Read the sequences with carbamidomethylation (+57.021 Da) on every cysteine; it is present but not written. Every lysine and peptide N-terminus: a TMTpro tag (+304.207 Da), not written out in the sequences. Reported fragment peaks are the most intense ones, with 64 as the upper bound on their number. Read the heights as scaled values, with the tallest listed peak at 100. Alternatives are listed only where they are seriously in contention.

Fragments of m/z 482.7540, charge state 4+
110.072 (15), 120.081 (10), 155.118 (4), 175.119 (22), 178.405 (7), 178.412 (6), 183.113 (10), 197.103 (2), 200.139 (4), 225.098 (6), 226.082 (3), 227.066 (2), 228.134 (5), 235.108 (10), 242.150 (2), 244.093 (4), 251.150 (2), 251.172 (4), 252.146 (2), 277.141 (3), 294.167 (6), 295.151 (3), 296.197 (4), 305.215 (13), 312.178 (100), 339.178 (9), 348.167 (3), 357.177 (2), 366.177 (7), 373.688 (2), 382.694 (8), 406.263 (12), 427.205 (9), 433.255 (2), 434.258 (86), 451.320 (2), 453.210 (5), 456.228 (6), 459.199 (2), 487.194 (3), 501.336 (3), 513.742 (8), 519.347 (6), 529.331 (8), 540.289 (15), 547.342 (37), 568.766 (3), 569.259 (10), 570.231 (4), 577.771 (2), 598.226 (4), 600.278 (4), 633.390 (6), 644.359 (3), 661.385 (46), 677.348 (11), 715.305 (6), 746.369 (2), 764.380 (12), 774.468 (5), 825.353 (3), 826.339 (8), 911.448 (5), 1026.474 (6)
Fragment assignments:
y1 175.119
y2 312.178
y3 427.205
y4 540.289
y5 677.348
y5++ 339.178
y6 764.380
y6++ 382.694
y7 911.448
y7++ 456.228
y8 1026.474
y8++ 513.742
y9++ 577.771
b1 434.258
b2 547.342
b3 661.385
b4 774.468
y2-H2O 294.167
y2-NH3 295.151
y6-H2O 746.369
y6-H2O++ 373.688
y9-H2O++ 568.766
y9-NH3++ 569.259
b2-H2O 529.331
b3-NH3 644.359
a1 406.263
a2 519.347
a3 633.390
internal SH-CO 197.103
internal LN-CO 200.139
internal SH 225.098
internal LN 228.134
internal FS 235.108
internal LQ 242.150
internal QD 244.093
internal HL 251.150
internal LQD 357.177
internal HLD 366.177
internal SHLD 453.210
internal DFSH 487.194
H immonium 110.072
F immonium 120.081
tag ion 305.215
What it could be:
1. ELNLQDFSHLDHR [0.99]
Chemical formula: C78[13C]7H131N23[15N]2O26; Calculated mass: 1926.9873 Da; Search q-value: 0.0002; Protein match: F-actin-uncapping protein LRRC16A (CARMIL1, Q5VZK9); Taxon: Homo sapiens; Precursor neutral mass: 1926.987 Da; Residues whose order the peaks leave open: none

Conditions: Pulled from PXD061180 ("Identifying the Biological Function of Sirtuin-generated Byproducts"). Species of origin: Homo sapiens. Cleaved with trypsin. The mass spectrometer used was Orbitrap Fusion Lumos, with HCD as the fragmentation method.